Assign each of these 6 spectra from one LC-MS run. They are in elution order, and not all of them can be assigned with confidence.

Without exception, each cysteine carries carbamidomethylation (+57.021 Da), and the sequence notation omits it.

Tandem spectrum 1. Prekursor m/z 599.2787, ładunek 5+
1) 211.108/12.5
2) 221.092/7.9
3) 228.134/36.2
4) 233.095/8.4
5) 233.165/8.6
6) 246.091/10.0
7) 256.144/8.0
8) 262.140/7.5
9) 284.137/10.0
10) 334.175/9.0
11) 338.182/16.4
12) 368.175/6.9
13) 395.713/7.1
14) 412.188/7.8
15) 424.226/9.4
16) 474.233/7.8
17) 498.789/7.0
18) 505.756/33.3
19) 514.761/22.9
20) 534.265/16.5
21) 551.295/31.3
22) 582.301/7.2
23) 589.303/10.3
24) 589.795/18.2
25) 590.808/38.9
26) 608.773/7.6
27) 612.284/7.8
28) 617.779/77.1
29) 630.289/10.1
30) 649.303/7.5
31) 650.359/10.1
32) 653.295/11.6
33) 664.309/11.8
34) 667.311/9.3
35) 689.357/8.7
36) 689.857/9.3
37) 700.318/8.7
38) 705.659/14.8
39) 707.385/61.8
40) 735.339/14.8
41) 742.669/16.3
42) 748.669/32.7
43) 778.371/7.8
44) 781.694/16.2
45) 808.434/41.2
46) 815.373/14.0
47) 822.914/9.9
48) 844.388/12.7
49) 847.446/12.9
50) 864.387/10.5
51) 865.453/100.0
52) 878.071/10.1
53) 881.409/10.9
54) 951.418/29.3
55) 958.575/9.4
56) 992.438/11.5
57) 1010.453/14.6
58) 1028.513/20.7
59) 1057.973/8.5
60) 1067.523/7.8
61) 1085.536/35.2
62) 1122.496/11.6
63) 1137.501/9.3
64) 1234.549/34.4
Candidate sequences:
#1 LNMTSTVEDSNDKHLAPWSEACNKDK via the M+2 peak (99%)
Modified residues: only the fixed ones; Bonds covered: 17 of 25; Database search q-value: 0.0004; Taxon: Nematostella vectensis
Labelled peaks:
b2-NH3+: 211.11
b2+: 228.13
y2+: 262.14
y6++: 368.18
y10+++: 412.19
y10-H2O++: 608.77
y10++: 617.78
b6-H2O+: 630.29
y11++: 653.30
y5+: 664.31
y17+++: 667.31
y18+++: 705.66
y6+: 735.34
y19+++: 748.67
y13++: 778.37
y20+++: 781.69
y21+++: 815.37
y22+++: 844.39
y7+: 864.39
y23+++: 878.07
y8+: 951.42
y18++: 1057.97
y19++: 1122.50
y9+: 1137.50
y10+: 1234.55

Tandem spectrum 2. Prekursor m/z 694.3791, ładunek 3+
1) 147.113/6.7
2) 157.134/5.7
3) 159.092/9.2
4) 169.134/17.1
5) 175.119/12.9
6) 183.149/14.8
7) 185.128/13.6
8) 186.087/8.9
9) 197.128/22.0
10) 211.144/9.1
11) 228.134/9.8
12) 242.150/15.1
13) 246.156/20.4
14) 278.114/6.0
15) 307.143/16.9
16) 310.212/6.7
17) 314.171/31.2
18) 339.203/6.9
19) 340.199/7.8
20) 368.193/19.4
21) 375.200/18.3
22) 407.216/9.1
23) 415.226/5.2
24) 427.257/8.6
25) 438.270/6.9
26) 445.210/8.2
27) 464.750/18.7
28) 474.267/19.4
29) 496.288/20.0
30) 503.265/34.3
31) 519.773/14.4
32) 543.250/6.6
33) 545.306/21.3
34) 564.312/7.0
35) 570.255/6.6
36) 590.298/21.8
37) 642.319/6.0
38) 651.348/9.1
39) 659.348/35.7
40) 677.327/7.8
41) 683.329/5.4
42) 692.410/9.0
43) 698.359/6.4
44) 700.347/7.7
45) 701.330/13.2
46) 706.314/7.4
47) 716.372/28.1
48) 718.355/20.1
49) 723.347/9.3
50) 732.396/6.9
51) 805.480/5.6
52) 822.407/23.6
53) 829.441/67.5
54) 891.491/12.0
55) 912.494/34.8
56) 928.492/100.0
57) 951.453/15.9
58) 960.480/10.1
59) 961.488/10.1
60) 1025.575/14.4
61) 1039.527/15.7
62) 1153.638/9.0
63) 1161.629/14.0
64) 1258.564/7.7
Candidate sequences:
#1 GYKPGGGVPVIQPIQSPVCK (75%)
Labelled peaks:
y1+: 147.11
internal-VP-CO: 169.13
internal-PI-CO: 183.15
internal-VP: 197.13
internal-PI: 211.14
internal-IQ: 242.15
y2+: 307.14
internal-PVI: 310.21
internal-IQP: 339.20
internal-KPGG: 340.20
internal-PGGGV: 368.19
b9++: 407.22
internal-PVIQ: 438.27
y8++: 464.75
b5+: 503.27
y9-H2O++: 519.77
y5+: 590.30
b8-H2O+: 698.36
y6-H2O+: 700.35
y6-NH3+: 701.33
b8+: 716.37
y6+: 718.36
b10+: 912.49
y8+: 928.49
b11+: 1025.58
y9-NH3+: 1039.53
b12+: 1153.64

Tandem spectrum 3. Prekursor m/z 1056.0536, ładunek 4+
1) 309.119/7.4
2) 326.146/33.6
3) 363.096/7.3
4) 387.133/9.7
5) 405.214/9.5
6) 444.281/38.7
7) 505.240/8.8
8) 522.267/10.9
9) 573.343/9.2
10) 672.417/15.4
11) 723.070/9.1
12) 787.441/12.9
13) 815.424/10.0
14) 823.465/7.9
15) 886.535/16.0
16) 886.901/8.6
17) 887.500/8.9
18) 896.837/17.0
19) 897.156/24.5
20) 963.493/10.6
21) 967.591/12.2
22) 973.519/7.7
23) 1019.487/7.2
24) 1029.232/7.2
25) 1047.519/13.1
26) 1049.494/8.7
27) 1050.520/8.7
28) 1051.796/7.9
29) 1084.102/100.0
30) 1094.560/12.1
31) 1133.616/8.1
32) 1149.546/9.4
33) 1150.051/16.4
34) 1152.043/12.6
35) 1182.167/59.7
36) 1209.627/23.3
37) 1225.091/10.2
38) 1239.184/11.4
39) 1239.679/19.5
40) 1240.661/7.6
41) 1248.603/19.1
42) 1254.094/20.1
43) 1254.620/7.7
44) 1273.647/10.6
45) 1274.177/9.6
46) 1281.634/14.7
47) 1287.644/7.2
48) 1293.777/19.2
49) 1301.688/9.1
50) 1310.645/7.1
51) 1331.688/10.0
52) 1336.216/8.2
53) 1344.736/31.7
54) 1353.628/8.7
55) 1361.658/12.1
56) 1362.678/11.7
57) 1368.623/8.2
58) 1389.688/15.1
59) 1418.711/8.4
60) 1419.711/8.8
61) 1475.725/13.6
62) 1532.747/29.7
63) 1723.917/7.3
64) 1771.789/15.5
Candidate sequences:
#1 KLTMVVDVSCDIGNPNNPVPFIENATTPTKPVDVLPLSK via the M+1 peak (80%)
#2 KLTMVVDVSCDIGNPNN[+0.9840]PVPFIENATTPTKPVDVLPLSK (5%)
Taxon: Nematostella vectensis
Labelled peaks under the best match:
internal-NPN: 326.15
internal-SCD: 363.10
y4+: 444.28
internal-PNNPV: 522.27
b5+: 573.34
b6+: 672.42
y20+++: 723.07
b7+: 787.44
y25+++: 896.84
y9+: 967.59
y20++: 1084.10
b21++: 1149.55
b21++ isotope: 1150.05
y22++: 1182.17
y23++: 1239.18
y23++ isotope: 1239.68
b11+: 1248.60
y12+: 1293.78
y25-NH3++: 1336.22
y25++: 1344.74
b12+: 1361.66
b13+: 1418.71
b13+ isotope: 1419.71
b14+: 1532.75

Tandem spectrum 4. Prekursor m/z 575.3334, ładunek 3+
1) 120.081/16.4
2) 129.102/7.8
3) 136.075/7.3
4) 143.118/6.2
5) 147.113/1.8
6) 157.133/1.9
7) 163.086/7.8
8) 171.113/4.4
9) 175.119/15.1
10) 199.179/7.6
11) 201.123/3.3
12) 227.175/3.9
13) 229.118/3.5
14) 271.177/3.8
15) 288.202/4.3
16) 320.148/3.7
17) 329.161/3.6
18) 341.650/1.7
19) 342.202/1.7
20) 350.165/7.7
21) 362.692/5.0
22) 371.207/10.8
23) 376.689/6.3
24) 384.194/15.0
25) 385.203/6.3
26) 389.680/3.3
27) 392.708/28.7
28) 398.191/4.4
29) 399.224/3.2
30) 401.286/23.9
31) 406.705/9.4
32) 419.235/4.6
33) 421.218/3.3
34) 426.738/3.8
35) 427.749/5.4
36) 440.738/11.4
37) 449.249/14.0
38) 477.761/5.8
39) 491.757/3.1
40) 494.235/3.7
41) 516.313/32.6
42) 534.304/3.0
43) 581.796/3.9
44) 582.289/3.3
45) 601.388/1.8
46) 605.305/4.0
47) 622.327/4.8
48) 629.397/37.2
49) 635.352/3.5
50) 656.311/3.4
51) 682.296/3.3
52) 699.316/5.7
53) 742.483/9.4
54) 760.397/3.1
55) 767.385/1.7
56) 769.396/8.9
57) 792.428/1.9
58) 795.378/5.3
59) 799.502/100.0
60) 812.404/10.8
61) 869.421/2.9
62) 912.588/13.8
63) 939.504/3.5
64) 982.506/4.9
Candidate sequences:
#1 [+43.0058]-FKHENIIGILDIIR (60%)
#2 FK[+43.0058]HENIIGILDIIR (25%)
Taxon: Nematostella vectensis
Labelled peaks under the best match:
imm(F): 120.08
internal-IG-CO: 143.12
a1+: 163.09
internal-IG: 171.11
y1+: 175.12
internal-II-CO: 199.18
internal-LD-CO: 201.12
internal-II: 227.18
internal-LD: 229.12
y2-NH3+: 271.18
y2+: 288.20
b5-NH3++: 341.65
internal-ILD: 342.20
b5++: 350.17
b6-NH3++: 398.19
internal-GILD: 399.22
y3+: 401.29
b6++: 406.71
b8++: 491.76
internal-HENI: 494.24
y4+: 516.31
y5+: 629.40
b5-NH3+: 682.30
b5+: 699.32
y6+: 742.48
b6-NH3+: 795.38
y7+: 799.50
b6+: 812.40
y8+: 912.59
b8+: 982.51

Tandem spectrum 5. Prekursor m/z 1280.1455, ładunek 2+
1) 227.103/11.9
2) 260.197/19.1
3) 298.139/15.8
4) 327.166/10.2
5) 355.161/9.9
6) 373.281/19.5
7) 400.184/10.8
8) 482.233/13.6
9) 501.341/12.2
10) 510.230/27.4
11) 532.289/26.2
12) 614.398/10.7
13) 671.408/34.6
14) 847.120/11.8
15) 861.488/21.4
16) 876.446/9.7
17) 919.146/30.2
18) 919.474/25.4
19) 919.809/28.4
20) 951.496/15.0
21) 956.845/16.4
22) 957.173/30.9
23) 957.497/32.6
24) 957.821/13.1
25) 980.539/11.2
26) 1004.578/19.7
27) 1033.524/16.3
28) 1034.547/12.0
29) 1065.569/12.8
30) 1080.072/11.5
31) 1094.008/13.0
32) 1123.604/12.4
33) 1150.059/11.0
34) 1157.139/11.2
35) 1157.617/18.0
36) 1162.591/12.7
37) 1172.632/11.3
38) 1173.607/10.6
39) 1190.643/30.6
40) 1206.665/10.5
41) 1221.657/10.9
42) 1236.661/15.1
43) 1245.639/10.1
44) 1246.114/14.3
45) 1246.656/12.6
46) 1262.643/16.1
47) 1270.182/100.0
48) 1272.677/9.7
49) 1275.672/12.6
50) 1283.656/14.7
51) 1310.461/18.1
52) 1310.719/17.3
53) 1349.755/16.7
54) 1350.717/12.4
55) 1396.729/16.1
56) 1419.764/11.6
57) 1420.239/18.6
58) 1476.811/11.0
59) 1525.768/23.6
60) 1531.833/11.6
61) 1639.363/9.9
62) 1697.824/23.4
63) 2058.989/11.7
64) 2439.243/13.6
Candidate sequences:
#1 VNGEVWDLDRVLEGDCSLQLLK via the M+1 peak (90%)
Modified residues: only the fixed ones; Bonds covered: 8 of 21; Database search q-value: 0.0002; Taxon: Nematostella vectensis
Labelled peaks:
y2+: 260.20
y3+: 373.28
b4+: 400.18
b5-NH3+: 482.23
y4+: 501.34
y7+: 861.49
y9+: 1033.52
y18++: 1080.07
b20++: 1150.06
y10+: 1162.59
y11+: 1275.67
b11+: 1283.66
b12+: 1396.73
b13+: 1525.77
b15+: 1697.82

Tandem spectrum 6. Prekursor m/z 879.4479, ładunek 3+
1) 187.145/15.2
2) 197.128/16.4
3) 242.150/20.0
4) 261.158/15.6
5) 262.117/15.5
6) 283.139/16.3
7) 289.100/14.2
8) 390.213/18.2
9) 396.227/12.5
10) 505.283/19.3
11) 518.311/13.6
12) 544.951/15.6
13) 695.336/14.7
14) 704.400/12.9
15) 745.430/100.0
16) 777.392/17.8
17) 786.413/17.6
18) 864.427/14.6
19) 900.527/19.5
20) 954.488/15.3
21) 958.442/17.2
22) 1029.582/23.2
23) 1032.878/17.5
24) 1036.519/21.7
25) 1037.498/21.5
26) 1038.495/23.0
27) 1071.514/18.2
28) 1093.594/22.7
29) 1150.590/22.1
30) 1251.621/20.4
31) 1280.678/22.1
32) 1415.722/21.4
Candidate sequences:
#1 QITAEQATDLLAQTLCQMLQMVK via the M+2 peak (85%)
Modified residues: only the fixed ones; Bonds covered: 7 of 22; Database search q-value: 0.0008; Taxon: Nematostella vectensis
Labelled peaks:
b2+: 242.15
b4-H2O+: 396.23
y4+: 505.28
b9+: 958.44
y8+: 1037.50
y8+ isotope: 1038.50
b10+: 1071.51
y9+: 1150.59
y10+: 1251.62

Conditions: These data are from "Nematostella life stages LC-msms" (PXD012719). The sample was sourced from Nematostella vectensis. The proteins had been digested by trypsin. Mass spectrometer Q Exactive, fragmentation HCD.